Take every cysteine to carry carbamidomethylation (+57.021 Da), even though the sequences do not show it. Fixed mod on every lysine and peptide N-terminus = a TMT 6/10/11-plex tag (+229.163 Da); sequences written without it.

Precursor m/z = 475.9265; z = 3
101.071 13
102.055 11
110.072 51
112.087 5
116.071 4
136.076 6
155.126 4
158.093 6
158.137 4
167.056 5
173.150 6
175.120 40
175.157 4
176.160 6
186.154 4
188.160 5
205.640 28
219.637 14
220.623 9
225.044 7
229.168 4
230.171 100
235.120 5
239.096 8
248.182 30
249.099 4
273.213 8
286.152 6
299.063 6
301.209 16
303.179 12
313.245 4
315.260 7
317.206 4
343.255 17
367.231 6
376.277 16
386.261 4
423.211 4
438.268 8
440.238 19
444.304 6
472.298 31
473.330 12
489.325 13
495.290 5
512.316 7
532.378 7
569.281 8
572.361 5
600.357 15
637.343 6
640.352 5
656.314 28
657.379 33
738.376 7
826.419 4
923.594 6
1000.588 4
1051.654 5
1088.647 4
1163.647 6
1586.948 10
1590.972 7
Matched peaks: 101.071 immonium Q | 102.055 immonium E | 110.072 immonium H | 112.087 immonium R-17 | 158.093 y1-17 | 175.120 y1 | 220.623 y3(2+) | 230.171 whole tag | 286.152 y2-17 | 303.179 y2 | 315.260 a1 | 343.255 b1 | 423.211 y3-17 | 440.238 y3 | 444.304 a2 | 472.298 b2 | 569.281 y4 | 572.361 a3 | 600.357 b3 | 640.352 b4-17 | 656.314 y5 | 657.379 b4 | 826.419 y7
Candidates:
- LEQGLSEHQR	99%
Monoisotopic mass: 1424.7575 Da
Intensity explained: 58%
Bonds covered: 9 of 9
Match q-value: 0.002
Source protein: E3 ubiquitin-protein ligase LRSAM1 (LRSAM1, Q6UWE0)
Species: Homo sapiens
Observed mass: 1424.758 Da

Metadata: Sample species: Homo sapiens. Sample details: strain: iPSC line with NKX2-1 GFP and SFTPC tdTomato reporters; material: iPSC-derived alveolar epithelial type 2 cells; genotype: doxycycline-inducible KRAS G12D in AAVS1; extract: whole proteome; tmt mix: doxycycline vs vehicle. Digest: trypsin. Tandem mass spectra were obtained on Q Exactive HF-X. Note that fragments of known charge are reported as if singly charged.